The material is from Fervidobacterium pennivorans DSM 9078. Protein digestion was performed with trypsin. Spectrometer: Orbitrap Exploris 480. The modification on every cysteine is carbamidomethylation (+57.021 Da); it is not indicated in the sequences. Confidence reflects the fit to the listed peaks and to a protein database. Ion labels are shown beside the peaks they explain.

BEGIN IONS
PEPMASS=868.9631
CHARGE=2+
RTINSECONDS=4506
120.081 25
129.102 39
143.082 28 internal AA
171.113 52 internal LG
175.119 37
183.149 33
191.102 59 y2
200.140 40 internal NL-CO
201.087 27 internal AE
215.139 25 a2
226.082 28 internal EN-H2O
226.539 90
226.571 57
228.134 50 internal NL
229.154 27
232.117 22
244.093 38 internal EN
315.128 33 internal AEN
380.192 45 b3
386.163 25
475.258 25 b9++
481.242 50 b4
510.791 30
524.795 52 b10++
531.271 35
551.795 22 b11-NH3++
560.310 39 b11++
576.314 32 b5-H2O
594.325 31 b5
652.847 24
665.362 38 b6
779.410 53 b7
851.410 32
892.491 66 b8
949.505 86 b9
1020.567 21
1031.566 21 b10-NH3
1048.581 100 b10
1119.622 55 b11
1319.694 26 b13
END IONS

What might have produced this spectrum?
LEHTIANLGVAAENLTA
How sure: 0.99

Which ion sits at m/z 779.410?
The peak at m/z 779.410 is the ion b7, which here means the first 7 residues (LEHTIAN), charge 1+.

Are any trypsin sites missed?
None present.